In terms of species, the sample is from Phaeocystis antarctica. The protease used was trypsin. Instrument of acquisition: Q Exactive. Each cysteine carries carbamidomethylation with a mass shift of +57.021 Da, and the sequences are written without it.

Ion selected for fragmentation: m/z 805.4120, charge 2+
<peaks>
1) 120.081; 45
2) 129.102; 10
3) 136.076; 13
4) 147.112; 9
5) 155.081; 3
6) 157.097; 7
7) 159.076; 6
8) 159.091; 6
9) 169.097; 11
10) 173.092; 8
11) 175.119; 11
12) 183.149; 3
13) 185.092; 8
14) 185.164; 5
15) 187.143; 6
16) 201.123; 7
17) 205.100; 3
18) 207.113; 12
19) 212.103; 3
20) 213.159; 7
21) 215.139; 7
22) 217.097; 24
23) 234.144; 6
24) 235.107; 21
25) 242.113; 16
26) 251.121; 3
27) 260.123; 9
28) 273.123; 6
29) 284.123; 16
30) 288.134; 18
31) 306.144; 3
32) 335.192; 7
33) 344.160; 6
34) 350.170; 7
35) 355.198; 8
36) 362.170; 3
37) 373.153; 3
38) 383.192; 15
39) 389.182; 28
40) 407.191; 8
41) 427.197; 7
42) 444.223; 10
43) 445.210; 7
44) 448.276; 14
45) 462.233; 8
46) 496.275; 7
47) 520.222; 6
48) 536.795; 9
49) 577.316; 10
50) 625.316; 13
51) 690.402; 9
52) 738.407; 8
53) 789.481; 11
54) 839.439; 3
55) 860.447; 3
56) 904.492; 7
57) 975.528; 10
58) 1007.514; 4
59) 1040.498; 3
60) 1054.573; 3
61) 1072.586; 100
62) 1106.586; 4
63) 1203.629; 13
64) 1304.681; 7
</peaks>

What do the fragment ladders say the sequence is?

The neutral mass calculated from the precursor m/z 805.4120 and charge 2+ is 1608.809 Da.

y ladder, read from the C-terminal end, beginning with water plus a proton (19.018):
y1 147.112: +128.094 = K
y2 234.144: +87.032 = S
y3 335.192: +101.048 = T
y4 448.276: +113.084 = L/I
y5 577.316: +129.040 = E
y6 690.402: +113.086 = L/I
y8 904.492: +214.090 = possibly D + V
y9 975.528: +71.036 = A
y10 1072.586: +97.058 = P
y11 1203.629: +131.043 = M
y12 1304.681: +101.052 = T
The last y ion falls 305.14 short of MH+, which corresponds to a stretch of undetermined residues

b series | from N-terminus | start H+ (1.007):
b2 235.107: +234.100 = possibly A + Y, or F + S, or H + P
b3 306.144: +71.037 = A
b4 407.191: +101.047 = T

Reading, N- to C-terminus: (234.100 Da)ATMPA(214.090 Da)LELTSK (unresolved stretches are given as masses). Read L as L or I.

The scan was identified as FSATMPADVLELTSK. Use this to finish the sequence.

FS weighs 234.100, for the gap of 234.100.
DV weighs 214.095, for the gap of 214.090.
Whole peptide: calculated 1608.807 Da, measured 1608.809.

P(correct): 0.99
Peaks accounted for: imm F = 120.081, y1-H2O = 129.102, y1 = 147.112, internal AT-H2O = 155.081, internal SA = 159.076, internal PA = 169.097, internal AT = 173.092, internal VL-CO = 185.164, internal LT-CO = 187.143, a2 = 207.113, internal VL = 213.159, internal LT = 215.139, b2-H2O = 217.097, y2 = 234.144, b2 = 235.107, internal SAT-H2O = 242.113, internal SAT = 260.123, internal PAD = 284.123, b3-H2O = 288.134, b3 = 306.144, y3 = 335.192, internal PADV = 383.192, b4-H2O = 389.182, b4 = 407.191, y4 = 448.276, internal PADVL = 496.275, b5-H2O = 520.222, y10 2+ = 536.795, y5 = 577.316, internal PADVLE = 625.316, y6 = 690.402, y8 = 904.492, y9 = 975.528, y10-H2O = 1054.573, y10 = 1072.586, y11 = 1203.629, y12 = 1304.681